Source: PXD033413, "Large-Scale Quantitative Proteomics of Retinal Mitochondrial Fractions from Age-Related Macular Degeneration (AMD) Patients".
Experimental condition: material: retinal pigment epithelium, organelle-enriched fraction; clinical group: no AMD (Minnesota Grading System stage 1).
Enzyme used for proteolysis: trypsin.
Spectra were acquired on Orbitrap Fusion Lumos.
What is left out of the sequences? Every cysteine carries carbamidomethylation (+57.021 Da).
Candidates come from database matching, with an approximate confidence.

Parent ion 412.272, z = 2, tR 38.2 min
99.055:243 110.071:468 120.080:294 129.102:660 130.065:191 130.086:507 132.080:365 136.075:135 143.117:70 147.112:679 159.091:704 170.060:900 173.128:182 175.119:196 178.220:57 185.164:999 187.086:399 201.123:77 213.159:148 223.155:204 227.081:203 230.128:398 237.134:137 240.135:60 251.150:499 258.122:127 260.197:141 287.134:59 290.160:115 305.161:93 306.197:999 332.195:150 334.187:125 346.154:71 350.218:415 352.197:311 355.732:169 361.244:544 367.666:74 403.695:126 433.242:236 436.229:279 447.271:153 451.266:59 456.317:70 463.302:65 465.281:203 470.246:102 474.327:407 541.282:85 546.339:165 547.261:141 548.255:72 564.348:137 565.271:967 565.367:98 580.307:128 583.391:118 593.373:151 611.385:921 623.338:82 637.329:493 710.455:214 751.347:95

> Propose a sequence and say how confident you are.
LVHLTLK
Confidence: very strong

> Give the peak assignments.
imm(H) at 110.07, y1-H2O at 129.10, y1-NH3 at 130.09, y1 at 147.11, a2 at 185.16, b2 at 213.16, HL-CO internal at 223.16, VH internal at 237.13, HL internal at 251.15, y2 at 260.20, y5(2+) at 306.20, HLT-H2O internal at 334.19, b3 at 350.22, HLT internal at 352.20, y6(2+) at 355.73, y3 at 361.24, VHLT internal at 451.27, y4-H2O at 456.32, b4 at 463.30, HLTL internal at 465.28, y4 at 474.33, b5-H2O at 546.34, b5 at 564.35, y5-H2O at 593.37, y5 at 611.39, y6 at 710.46
Further peaks fit a co-eluting peptide: WGFTGQK (2+), giving y3 at 332.20, y4 at 433.24, y5 at 580.31, y6 at 637.33